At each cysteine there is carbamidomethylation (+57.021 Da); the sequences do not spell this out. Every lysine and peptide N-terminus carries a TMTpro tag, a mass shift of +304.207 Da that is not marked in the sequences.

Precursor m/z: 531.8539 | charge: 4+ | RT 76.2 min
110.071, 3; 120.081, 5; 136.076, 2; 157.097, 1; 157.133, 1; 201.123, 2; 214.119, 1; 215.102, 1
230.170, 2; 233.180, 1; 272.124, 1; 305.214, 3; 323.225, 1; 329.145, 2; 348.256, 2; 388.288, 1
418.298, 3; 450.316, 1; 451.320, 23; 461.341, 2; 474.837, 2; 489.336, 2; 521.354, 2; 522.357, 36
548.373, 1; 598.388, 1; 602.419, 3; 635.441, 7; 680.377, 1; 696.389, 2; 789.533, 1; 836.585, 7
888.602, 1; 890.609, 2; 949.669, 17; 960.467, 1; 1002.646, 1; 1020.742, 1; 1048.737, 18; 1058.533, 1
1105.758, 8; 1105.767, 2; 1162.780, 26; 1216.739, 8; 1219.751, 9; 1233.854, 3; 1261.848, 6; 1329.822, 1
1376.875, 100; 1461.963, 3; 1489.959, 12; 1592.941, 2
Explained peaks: 451.320 is y1, 522.357 is y2, 635.441 is y3, 836.585 is b2, 949.669 is b3, 1048.737 is b4, 1105.758 is b5, 1162.780 is b6, 1261.848 is b7, 1376.875 is b8, 1489.959 is b9, 1020.742 is a4, 1233.854 is a7, 1461.963 is a9, 157.097 is internal VG, 214.119 is internal VGG, 215.102 is internal VD, 272.124 is internal GVD, 329.145 is internal GGVD, 305.214 is intact tag
Best match: KVIVGGVDLLAK [near certain]
Elemental formula: C80[13C]21H177N17[15N]6O24 | Calculated monoisotopic mass: 2123.3863 Da | Mass error: +0.1 ppm | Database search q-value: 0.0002 | Observed mass: 2123.386 Da

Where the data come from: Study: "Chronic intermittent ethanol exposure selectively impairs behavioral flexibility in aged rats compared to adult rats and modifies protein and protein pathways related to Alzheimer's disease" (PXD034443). Source species: Rattus norvegicus. Sample conditions: material: hippocampus; time: aged (70 weeks old at start); tmt mix: ethanol gavage and water gavage rats; fraction: 21. The proteins had been digested by trypsin. For these measurements the instrument was Q Exactive HF.